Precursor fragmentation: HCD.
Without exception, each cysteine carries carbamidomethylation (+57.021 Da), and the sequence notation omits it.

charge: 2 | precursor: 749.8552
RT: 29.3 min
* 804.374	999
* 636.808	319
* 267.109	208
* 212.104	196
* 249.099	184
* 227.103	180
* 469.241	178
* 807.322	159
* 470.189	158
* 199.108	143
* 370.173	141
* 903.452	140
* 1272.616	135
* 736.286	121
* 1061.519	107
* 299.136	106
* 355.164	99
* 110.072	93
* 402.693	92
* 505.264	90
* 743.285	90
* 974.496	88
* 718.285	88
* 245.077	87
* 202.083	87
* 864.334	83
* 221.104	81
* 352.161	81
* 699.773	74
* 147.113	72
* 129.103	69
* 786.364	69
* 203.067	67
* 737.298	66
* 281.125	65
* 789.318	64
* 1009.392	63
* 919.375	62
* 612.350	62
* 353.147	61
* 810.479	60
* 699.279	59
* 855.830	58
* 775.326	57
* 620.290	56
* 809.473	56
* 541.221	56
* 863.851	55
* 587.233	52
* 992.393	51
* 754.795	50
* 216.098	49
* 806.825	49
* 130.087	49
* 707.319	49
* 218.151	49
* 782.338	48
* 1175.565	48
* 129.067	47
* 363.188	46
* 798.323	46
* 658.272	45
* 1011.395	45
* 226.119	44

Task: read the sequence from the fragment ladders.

The precursor appears at m/z 749.8552 with charge 2+; its neutral mass is 1497.696 Da.

From a start of water plus a proton (19.018), the y ions read from the C-terminal end:
y1 147.113: +128.095 = K
y2 218.151: +71.038 = A
y(n) 505.264: +287.113 = tentatively T + W, order unknown
y(n) 620.290: +115.026 = D
y(n) 707.319: +87.029 = S
y(n) 804.374: +97.055 = P
y(n) 903.452: +99.078 = V
y(n) 974.496: +71.044 = A
y(n) 1061.519: +87.023 = S
y(n) 1175.565: +114.046 = N
y(n) 1272.616: +97.051 = P
From: last y ion; to: whole peptide (MH+); difference: 226.09 = tentatively E + P, order unknown

Together the steps give [gap 226.09]PNSAVPSD[gap 287.113]AK, with each open stretch written as its mass.

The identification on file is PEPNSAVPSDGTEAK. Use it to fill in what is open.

The gap of 226.09 is PE, calculated 226.095.
The gap of 287.113 is GTE, calculated 287.112.
Peptide mass: 1497.695 Da (calculated).

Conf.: very strong, 99%
Peak identities:
804.374 y8
636.808 y13++
212.104 int(PN)
227.103 b2
469.241 int(PNSAV)
199.108 a2
370.173 int(PNSA)
903.452 y9
1272.616 y13
1061.519 y11
299.136 int(PNS)
402.693 y8++
505.264 y5
974.496 y10
202.083 int(NS)
147.113 y1
129.103 y1-H2O
786.364 y8-H2O
203.067 int(SD)
281.125 int(PNS-H2O)
620.290 y6
587.233 int(PSDGTE)
130.087 y1-NH3
707.319 y7
218.151 y2
1175.565 y12